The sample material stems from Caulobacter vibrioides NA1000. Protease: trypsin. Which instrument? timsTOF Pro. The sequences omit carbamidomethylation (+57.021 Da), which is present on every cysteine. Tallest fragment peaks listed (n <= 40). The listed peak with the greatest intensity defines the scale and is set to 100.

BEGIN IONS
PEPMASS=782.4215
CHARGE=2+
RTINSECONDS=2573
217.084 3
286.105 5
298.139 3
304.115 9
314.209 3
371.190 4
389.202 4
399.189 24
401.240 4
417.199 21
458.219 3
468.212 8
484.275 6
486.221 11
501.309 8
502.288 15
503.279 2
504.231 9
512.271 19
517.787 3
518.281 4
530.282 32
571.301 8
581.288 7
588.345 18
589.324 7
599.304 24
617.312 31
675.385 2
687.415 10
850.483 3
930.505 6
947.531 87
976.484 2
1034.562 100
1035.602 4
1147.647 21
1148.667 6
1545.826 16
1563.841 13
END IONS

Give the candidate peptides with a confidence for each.
TDSLLSPYVSNVIR
Match confidence: firm
Alternatives: n/a

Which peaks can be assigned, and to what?
1034.562 y9 | 947.531 y8 | 530.282 b5 | 617.312 b6 | 399.189 b4-18 | 599.304 b6-18 | 1147.647 y10 | 417.199 b4 | 512.271 b5-18 | 588.345 y5 | 502.288 a5 | 1563.841 precursor | 687.415 y6 | 304.115 b3 | 501.309 y4 | 589.324 a6 | 930.505 y8-17 | 286.105 b3-18 | 401.240 internal-SLLS | 389.202 a4 | 850.483 y7 | 314.209 internal-SLL | 517.787 y9(2+) | 217.084 b2 | 976.484 b9

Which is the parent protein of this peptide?
TonB-dependent receptor (CCNA_03249, A0A0H3CBW4), residues 296 to 309.

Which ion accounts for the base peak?
Ion y9 is the peak at m/z 1034.562: the last 9 residues (SPYVSNVIR), charge 1+.